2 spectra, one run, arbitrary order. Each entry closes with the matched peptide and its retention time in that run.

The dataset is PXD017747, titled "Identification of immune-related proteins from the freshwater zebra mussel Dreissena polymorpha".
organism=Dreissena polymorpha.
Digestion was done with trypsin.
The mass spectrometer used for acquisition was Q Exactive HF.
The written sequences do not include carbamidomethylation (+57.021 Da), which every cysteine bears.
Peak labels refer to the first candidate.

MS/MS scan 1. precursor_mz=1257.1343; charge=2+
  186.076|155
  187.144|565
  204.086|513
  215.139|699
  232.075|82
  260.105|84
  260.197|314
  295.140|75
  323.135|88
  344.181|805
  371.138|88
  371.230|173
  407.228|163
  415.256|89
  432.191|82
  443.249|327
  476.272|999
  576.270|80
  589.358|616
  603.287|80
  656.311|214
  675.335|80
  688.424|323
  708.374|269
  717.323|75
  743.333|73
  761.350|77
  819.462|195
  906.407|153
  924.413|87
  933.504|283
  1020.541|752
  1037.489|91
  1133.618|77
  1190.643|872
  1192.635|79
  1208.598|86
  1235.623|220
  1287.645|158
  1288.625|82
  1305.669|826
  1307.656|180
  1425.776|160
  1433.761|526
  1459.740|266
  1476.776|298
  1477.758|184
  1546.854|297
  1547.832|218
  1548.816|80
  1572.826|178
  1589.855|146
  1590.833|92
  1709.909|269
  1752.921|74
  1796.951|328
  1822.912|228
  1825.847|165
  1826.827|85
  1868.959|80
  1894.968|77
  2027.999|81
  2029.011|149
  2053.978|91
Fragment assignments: 260.197 [y2], 476.272 [y4], 589.358 [y5], 688.424 [y6], 819.462 [y7], 933.504 [y8], 1020.541 [y9], 1133.618 [y10], 1190.643 [y11], 1305.669 [y12], 1476.776 [y13], 1589.855 [y14], 1752.921 [y15], 215.139 [b2], 344.181 [b3], 443.249 [b4], 761.350 [b7], 924.413 [b8], 1037.489 [b9], 1208.598 [b10], 1825.847 [b16], 371.230 [y3-18], 1459.740 [y13-17], 1572.826 [y14-17], 1822.912 [y16-17], 2053.978 [y18-17], 656.311 [b6-18], 743.333 [b7-18], 906.407 [b8-18], 187.144 [a2], 415.256 [a4], 232.075 [internal CA], 260.105 [internal VC], 432.191 [internal SNMV]
Peptide: TLEVCASYLK(carb)DGISNMVISEIK
Match confidence: highly likely
Could also be: -
Retention time: 86.3 min

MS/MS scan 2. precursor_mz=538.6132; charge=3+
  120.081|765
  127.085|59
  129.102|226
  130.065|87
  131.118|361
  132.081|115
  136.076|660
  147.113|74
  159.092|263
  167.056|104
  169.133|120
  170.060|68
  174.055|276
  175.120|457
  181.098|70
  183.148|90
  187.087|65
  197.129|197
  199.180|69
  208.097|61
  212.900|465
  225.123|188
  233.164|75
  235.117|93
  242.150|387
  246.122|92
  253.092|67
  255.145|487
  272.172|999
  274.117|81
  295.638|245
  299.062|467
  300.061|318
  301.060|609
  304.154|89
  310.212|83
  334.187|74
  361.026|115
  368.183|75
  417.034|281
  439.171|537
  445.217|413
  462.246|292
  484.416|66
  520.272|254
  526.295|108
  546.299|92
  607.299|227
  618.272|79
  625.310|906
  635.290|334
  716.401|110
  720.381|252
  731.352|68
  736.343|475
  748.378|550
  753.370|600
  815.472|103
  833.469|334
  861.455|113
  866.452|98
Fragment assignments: 175.120 [y1], 272.172 [y2], 462.246 [y3], 625.310 [y4], 753.370 [y5], 866.452 [y6], 439.171 [b3], 635.290 [b5], 748.378 [b6], 861.455 [b7], 255.145 [y2-17], 445.217 [y3-17], 607.299 [y4-18], 736.343 [y5-17], 274.117 [a2], 720.381 [a6], 833.469 [a7], 169.133 [internal PV-28], 197.129 [internal PV], 235.117 [internal HP], 242.150 [internal LQ], 253.092 [internal DH], 310.212 [internal PVL], 334.187 [internal HPV], 136.076 [immonium Y], 159.092 [immonium W]
Peptide: WDHPVLLQYW(kyn)PR
Match confidence: highly likely
Could also be: -
Retention time: 70.3 min